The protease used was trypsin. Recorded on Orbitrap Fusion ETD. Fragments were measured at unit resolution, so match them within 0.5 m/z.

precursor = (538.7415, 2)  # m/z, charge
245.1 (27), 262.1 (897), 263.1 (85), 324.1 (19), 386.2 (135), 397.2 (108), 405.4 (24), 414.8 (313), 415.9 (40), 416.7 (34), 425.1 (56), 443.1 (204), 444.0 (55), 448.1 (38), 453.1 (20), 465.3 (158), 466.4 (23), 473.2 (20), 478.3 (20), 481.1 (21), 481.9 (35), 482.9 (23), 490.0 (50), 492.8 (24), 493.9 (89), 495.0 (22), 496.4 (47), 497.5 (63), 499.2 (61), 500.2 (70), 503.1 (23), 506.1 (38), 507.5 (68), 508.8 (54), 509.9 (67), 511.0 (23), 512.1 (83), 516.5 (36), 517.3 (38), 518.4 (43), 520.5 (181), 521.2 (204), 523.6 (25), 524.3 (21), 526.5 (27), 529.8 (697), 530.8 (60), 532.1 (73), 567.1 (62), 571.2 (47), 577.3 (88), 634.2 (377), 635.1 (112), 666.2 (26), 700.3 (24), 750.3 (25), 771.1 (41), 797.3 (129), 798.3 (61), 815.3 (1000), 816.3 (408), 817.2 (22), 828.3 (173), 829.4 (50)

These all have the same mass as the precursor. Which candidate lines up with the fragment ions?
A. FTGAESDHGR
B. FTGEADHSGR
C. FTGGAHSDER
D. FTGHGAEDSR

D = FTGHGAEDSR. The b and y ions that match come to 8 for A, 7 for B, 7 for C and 14 for D.

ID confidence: 99%
Interpreted peaks:
mz,ion
262.1,y2
506.1,y4
577.3,y5
634.2,y6
386.2,y7++
828.3,y8
414.8,y8++
465.3,y9++
443.1,b4
500.2,b5
571.2,b6
700.3,b7
815.3,b8
425.1,b4-H2O
797.3,b8-H2O
529.8,precursor-H2O++
444.0,b4 M+1
635.1,y6 M+1
798.3,b8-H2O M+1
816.3,b8 M+1
829.4,y8 M+1